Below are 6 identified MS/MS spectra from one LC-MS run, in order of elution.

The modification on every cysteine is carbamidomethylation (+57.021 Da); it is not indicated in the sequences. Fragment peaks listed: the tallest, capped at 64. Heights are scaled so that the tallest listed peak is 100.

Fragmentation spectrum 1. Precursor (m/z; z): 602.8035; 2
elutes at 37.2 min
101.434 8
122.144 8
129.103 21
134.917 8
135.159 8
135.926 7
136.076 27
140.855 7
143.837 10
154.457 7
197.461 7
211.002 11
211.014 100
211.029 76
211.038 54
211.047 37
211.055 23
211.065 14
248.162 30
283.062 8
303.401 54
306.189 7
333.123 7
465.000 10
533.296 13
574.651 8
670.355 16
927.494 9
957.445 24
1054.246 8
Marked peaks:
y1-H2O: 129.103
Imm-Y: 136.076
y2: 248.162
y5: 533.296
y6: 670.355
y8: 927.494
b8: 957.445
Sequences that fit:
#1 YNKEHGLDTK (good, 90%)
Bonds covered: 4 of 9
Neutral mass: 1203.592 Da

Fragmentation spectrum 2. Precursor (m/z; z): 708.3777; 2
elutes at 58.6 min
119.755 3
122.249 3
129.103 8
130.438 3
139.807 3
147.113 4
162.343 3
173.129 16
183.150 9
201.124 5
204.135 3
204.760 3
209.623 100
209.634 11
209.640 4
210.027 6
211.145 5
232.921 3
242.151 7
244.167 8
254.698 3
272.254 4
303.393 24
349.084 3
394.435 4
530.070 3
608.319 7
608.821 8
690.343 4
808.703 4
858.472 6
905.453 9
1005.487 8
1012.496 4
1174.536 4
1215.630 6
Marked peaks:
y1-H2O: 129.103
y1: 147.113
a2: 173.129
b2: 201.124
y2: 204.135
y11^2: 608.319
y11^2 M+1: 608.821
y6: 690.343
y9: 1005.487
y11: 1215.630
Sequences that fit:
#1 TVPLSVEKQDDGK (good, 90%)
Bonds covered: 5 of 12
Neutral mass: 1414.741 Da

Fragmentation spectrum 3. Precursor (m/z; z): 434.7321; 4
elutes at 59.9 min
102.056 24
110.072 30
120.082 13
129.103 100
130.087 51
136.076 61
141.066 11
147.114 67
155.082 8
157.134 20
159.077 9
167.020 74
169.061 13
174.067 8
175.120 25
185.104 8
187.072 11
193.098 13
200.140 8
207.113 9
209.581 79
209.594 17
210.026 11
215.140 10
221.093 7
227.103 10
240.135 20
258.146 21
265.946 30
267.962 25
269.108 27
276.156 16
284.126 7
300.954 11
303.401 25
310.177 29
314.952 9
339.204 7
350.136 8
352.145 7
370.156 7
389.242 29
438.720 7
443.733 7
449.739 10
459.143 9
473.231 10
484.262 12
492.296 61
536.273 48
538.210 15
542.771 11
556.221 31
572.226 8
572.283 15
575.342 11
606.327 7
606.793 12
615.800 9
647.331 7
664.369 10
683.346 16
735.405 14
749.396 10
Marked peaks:
a1: 102.056
Imm-H: 110.072
y1-H2O: 129.103
y1-NH3: 130.087
y1: 147.114
a2: 159.077
b2-H2O: 169.061
b2: 187.072
a3: 258.146
y2: 276.156
y3: 389.242
b8-H2O^2: 443.733
y12^3: 484.262
b10-H2O^2: 572.283
y5: 575.342
b11-H2O^2: 615.800
b7-H2O: 749.396
Sequences that fit:
#1 EGVVRPEHEQSVLEK (good, 90%)
Bonds covered: 6 of 14
Neutral mass: 1734.899 Da

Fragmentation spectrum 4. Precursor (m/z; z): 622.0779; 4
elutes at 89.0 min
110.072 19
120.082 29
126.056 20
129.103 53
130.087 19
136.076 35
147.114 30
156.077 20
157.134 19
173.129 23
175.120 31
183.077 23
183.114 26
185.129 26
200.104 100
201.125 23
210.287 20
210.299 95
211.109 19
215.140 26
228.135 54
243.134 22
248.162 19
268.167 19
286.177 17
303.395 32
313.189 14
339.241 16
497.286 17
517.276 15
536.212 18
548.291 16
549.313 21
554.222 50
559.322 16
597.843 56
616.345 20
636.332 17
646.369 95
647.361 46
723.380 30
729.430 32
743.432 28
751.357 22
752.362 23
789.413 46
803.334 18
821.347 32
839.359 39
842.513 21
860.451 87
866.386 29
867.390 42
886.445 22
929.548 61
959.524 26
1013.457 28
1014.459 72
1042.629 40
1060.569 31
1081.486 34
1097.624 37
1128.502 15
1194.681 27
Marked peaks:
Imm-H: 110.072
y1-H2O: 129.103
y1-NH3: 130.087
y1: 147.114
y2: 248.162
b5-H2O: 536.212
y10^2: 549.313
b5: 554.222
y11^2: 597.843
y7: 743.432
b8-H2O: 821.347
b8: 839.359
b10: 1081.486
y10: 1097.624
y11: 1194.681
Sequences that fit:
#1 EDHATPSTIELPPPEKPEGVITK (good, 90%)
Bonds covered: 8 of 22
Neutral mass: 2484.282 Da

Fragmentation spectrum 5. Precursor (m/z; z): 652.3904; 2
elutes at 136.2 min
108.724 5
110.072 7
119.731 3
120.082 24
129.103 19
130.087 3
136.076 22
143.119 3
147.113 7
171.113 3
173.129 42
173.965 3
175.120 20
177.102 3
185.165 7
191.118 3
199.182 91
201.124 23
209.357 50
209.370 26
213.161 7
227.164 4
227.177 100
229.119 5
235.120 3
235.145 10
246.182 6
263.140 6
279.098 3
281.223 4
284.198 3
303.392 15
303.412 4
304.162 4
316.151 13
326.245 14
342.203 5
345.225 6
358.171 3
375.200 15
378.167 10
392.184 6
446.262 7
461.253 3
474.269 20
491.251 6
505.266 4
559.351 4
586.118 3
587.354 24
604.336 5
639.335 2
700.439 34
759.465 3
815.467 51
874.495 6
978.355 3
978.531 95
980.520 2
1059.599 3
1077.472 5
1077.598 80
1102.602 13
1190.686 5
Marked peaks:
Imm-Y: 136.076
int(VA-CO): 143.119
int(VA): 171.113
y1: 175.120
int(LV-CO): 185.165
a2: 199.182
int(DI-CO): 201.124
int(LV): 213.161
b2: 227.177
int(DI): 229.119
int(VY-CO): 235.145
int(VY): 263.140
int(YD): 279.098
int(LVA): 284.198
y2: 304.162
b3: 326.245
int(DIL): 342.203
y3-NH3: 358.171
y3: 375.200
int(VYD): 378.167
int(YDI): 392.184
y4: 474.269
int(LVYD): 491.251
int(YDIL): 505.266
y5: 587.354
b5: 604.336
y6: 700.439
y7: 815.467
y8: 978.531
y9: 1077.598
y10: 1190.686
Sequences that fit:
#1 LLVYDILVAER (firm, 99%)
Bonds covered: 10 of 10
Neutral mass: 1302.766 Da

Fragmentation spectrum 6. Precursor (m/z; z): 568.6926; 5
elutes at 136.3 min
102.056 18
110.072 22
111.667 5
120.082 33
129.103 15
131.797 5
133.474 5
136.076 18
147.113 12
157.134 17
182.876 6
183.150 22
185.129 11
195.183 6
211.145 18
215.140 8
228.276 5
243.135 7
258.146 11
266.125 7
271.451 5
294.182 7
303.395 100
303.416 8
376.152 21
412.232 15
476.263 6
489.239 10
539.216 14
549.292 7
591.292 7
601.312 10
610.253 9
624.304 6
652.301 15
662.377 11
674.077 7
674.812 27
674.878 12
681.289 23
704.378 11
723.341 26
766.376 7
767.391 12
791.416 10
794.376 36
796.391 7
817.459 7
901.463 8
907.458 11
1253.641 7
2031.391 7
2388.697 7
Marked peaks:
Imm-E: 102.056
Imm-H: 110.072
y1-H2O: 129.103
Imm-Y: 136.076
y1: 147.113
a2: 183.150
b2: 211.145
y2-NH3: 258.146
int(PYD): 376.152
y3: 412.232
b4: 489.239
int(PYDY): 539.216
y4: 549.292
int(PYDYA): 610.253
a5: 624.304
b5: 652.301
y5: 662.377
int(PYDYAA): 681.289
b6: 723.341
a7: 766.376
y6: 791.416
b7: 794.376
b8: 907.458
Sequences that fit:
#1 LPYDYAALEPIICREIMELHHQK (firm, 98%)
Bonds covered: 11 of 22
Neutral mass: 2838.427 Da

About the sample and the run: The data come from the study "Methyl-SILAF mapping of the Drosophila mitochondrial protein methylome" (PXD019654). This one is from Drosophila melanogaster. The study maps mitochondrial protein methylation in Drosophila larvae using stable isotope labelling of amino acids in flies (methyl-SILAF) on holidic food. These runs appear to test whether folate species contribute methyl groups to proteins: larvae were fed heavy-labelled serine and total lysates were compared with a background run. Peptides were generated by digestion with trypsin. Fragmentation type: HCD.